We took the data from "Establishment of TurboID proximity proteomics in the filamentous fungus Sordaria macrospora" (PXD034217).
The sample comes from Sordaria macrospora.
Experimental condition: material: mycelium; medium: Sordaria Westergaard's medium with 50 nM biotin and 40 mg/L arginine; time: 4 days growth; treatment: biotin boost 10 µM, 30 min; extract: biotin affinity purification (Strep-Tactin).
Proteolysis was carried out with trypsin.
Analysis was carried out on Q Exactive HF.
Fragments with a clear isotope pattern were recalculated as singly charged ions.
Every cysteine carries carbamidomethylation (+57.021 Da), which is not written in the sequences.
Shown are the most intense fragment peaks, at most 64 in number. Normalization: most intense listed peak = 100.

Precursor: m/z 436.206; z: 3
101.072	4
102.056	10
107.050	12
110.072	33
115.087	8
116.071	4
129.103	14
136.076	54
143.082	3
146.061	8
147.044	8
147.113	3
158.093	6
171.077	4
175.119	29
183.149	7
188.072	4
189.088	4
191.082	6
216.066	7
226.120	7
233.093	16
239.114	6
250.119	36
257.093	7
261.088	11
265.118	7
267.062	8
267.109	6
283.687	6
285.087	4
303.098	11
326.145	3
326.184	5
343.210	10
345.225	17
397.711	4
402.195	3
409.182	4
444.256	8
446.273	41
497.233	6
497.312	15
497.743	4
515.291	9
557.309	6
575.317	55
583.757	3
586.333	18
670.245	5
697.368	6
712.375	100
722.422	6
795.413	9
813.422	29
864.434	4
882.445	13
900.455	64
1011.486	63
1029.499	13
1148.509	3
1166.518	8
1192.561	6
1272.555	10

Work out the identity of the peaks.
m/z 102.056: E immonium
m/z 110.072: H immonium
m/z 136.076: Y immonium
m/z 158.093: y1-NH3+
m/z 171.077: ST-H2O internal
m/z 175.119: y1+
m/z 189.088: ST internal
m/z 239.114: TH internal
m/z 250.119: a2+
m/z 261.088: b2-NH3+
m/z 267.109: HE internal
m/z 326.145: STH internal
m/z 345.225: y3+
m/z 446.273: y4+
m/z 557.309: y5-H2O+
m/z 575.317: y5+
m/z 712.375: y6+
m/z 795.413: y7-H2O+
m/z 813.422: y7+
m/z 882.445: y8-H2O+
m/z 900.455: y8+
m/z 1011.486: y9-H2O+
m/z 1029.499: y9+
m/z 1192.561: y10+

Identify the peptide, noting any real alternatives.
NYESTHETGIR
ID confidence: 0.99
Also possible: none

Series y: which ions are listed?
y1, y3, y4, y5, y6, y7, y8, y9 and y10.

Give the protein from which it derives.
Plectin/eS10 N-terminal domain-containing protein (SMACR_06733, A0A8S8ZTD6), residues 70 to 80.

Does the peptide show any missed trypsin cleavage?
The peptide contains none.